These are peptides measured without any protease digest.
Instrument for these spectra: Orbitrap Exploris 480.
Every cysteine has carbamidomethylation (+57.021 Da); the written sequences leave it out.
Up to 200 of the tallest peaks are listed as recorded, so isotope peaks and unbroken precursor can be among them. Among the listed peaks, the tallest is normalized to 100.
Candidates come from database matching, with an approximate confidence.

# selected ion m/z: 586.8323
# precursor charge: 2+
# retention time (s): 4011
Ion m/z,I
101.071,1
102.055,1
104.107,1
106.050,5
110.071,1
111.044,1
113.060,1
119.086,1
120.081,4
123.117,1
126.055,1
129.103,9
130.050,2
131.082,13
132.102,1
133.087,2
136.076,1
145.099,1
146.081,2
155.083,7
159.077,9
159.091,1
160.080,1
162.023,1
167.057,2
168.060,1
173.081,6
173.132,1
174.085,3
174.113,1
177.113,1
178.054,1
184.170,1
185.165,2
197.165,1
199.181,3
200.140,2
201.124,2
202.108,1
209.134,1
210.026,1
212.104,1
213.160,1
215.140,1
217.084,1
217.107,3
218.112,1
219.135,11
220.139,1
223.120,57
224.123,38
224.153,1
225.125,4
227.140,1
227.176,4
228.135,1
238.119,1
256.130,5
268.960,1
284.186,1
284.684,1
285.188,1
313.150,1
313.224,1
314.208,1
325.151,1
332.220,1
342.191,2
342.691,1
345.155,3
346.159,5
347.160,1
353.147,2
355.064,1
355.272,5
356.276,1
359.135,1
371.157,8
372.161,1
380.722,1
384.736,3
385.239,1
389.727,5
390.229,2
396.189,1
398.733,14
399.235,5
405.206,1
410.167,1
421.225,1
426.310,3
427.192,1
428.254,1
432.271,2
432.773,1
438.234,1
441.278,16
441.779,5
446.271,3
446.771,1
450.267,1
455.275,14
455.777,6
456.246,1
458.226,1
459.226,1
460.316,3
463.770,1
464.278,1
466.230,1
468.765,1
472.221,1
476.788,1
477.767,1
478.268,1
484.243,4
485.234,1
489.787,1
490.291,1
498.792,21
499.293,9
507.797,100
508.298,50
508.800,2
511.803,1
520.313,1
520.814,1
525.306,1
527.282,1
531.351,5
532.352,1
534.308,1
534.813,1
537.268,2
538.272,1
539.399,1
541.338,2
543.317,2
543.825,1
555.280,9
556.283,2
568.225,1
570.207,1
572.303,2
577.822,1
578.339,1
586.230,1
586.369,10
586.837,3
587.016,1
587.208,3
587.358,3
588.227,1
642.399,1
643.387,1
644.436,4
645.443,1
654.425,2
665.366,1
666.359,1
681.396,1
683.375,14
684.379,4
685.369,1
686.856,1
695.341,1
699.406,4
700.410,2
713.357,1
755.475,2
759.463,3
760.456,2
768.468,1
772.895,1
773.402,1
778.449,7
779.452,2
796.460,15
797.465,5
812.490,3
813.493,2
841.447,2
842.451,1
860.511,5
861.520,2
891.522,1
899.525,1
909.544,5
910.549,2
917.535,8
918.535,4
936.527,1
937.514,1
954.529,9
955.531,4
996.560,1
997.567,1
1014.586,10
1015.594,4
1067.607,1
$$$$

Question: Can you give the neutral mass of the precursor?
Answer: Take the m/z, subtract 1.00728, multiply what remains by 2, and you get 1171.650 Da.

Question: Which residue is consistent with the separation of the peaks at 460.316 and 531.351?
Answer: A residue mass of 71.037, that of alanine (A), matches the observed gap of 71.035.

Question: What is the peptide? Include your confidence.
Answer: SAPGTDLAKILS [confident, 99%]

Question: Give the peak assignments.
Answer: 106.050 y1, 131.082 a2, 155.083 internal PG, 159.077 b2, 160.080 b2+i, 199.181 internal IL-CO, 200.140 internal AK, 201.124 y2-H2O, 217.084 internal TD, 219.135 y2, 220.139 y2+i, 227.176 internal IL, 228.135 a3, 238.119 b3-H2O, 256.130 b3, 313.150 b4, 313.224 internal LAK, 314.208 y3-H2O, 332.220 y3, 355.272 internal KIL, 356.276 internal KIL+i, 371.157 internal PGTD, 372.161 internal PGTD+i, 396.189 b5-H2O, 421.225 b9^2, 426.310 internal LAKI, 428.254 internal DLAK, 450.267 y9-H2O^2, 460.316 y4, 468.765 b10-H2O^2, 477.767 b10^2, 478.268 b10^2+i, 484.243 internal PGTDL, 498.792 y10-H2O^2, 499.293 y10-H2O^2+i, 507.797 y10^2, 508.298 y10^2+i, 508.800 y10^2+2i, 525.306 b11-H2O^2, 531.351 y5, 532.352 y5+i, 534.308 b11^2, 534.813 b11^2+i, 543.317 y11^2, 555.280 internal PGTDLA, 556.283 internal PGTDLA+i, 577.822 precursor-H2O^2, 644.436 y6, 645.443 y6+i, 695.341 b8-H2O, 759.463 y7, 841.447 b9, 842.451 b9+i, 860.511 y8, 861.520 y8+i, 899.525 y9-H2O, 917.535 y9, 918.535 y9+i, 954.529 b10, 955.531 b10+i, 1014.586 y10, 1015.594 y10+i, 1067.607 b11

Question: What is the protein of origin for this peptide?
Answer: Keratin, type I cytoskeletal 19 (KRT19, P08727), residues 239 to 250.

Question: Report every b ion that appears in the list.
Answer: b2, b3, b4, b9, b10 and b11.

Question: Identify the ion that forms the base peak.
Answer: Peak m/z 507.797 -> y10^2: the last 10 residues (PGTDLAKILS), charge 2+.

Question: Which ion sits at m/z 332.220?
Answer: m/z 332.220 = y3; the last 3 residues (ILS), charge 1+.